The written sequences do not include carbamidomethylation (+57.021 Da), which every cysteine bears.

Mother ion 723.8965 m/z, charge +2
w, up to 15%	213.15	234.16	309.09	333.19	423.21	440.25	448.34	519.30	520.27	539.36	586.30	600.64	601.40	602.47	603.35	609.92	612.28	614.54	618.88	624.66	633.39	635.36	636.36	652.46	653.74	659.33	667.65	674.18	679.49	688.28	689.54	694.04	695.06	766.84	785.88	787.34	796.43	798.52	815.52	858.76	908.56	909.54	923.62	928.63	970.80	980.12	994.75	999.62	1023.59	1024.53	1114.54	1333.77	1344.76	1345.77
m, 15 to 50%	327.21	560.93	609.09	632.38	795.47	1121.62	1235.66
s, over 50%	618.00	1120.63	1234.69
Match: IVNPDLYIADVSK
Assignment confidence: 0.99
PTMs: none
Molecular formula: C66H107N15O21
Monoisotopic mass: 1445.7766 Da
Precursor mass error: +1.3 ppm
Intensity explained: 83%
Backbone bonds with an ion: 11 of 12
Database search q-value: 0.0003
From protein: DNA-directed RNA polymerase subunit alpha (rpoA, Q601I9)
Residues: 126-138
Organism: Mesomycoplasma hyopneumoniae
Measured neutral mass: 1445.778 Da
Residues the ladder does not order: S12-K13
Peak annotations:
1120.63  y10
618.00  y11++
1234.69  y11
1121.62  y10 isotope
795.47  y7
609.09  y11-H2O++
1235.66  y11 isotope
560.93  y10++
632.38  y6
327.21  b3
519.30  y5
908.56  y8
796.43  y7 isotope
448.34  y4
1023.59  y9
652.46  b6
213.15  b2
815.52  b7
909.54  y8 isotope
333.19  y3
928.63  b8
633.39  y6 isotope
635.36  b6-NH3
234.16  y2
520.27  y5 isotope
1114.54  b10
1024.53  y9 isotope
999.62  b9
1333.77  y12
798.52  b7-NH3
539.36  b5

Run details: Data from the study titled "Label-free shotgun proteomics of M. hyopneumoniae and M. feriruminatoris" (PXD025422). The study's record names Mesomycoplasma hyopneumoniae 232 and Mycoplasma feriruminatoris. Sample conditions: strain: 232; material: cells; medium: Hayflick medium without glucose with 0.5% sodium pyruvate; time: 48 h growth. The peptides result from digestion with trypsin. Setup: LTQ Orbitrap Velos, CID. Fragment m/z values are accurate only to about 0.5.